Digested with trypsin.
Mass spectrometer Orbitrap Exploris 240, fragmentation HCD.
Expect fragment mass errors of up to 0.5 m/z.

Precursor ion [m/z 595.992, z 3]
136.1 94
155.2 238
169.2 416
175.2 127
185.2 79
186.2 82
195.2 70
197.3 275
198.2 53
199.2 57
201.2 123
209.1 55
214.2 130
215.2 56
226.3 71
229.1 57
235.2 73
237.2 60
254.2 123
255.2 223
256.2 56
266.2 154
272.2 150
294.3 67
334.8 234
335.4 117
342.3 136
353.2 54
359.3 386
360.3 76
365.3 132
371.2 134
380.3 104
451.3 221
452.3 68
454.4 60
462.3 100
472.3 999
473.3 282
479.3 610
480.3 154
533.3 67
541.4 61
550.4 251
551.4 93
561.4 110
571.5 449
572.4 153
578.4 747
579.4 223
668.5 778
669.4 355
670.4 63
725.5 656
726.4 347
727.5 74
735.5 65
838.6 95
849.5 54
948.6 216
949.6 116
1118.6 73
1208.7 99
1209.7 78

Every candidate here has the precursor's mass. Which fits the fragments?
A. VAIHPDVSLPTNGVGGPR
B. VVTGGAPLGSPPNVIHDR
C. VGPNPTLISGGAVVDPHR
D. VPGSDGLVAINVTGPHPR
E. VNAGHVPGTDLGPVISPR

E, sequence VNAGHVPGTDLGPVISPR.

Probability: 99%
What each peak is: 175.2 [y1], 186.2 [a2], 214.2 [b2], 254.2 [y2-H2O], 255.2 [y2-NH3], 272.2 [y2], 334.8 [y6 2+], 342.3 [b4], 359.3 [y3], 360.3 [y3 13C], 451.3 [a5], 454.4 [y4-H2O], 462.3 [b5-NH3], 472.3 [y4], 473.3 [y4 13C], 479.3 [b5], 480.3 [b5 13C], 550.4 [a6], 561.4 [b6-NH3], 571.5 [y5], 572.4 [y5 13C], 578.4 [b6], 579.4 [b6 13C], 668.5 [y6], 669.4 [y6 13C], 725.5 [y7], 726.4 [y7 13C], 838.6 [y8], 948.6 [b10], 949.6 [b10 13C], 1118.6 [b12], 1208.7 [y12], 1209.7 [y12 13C]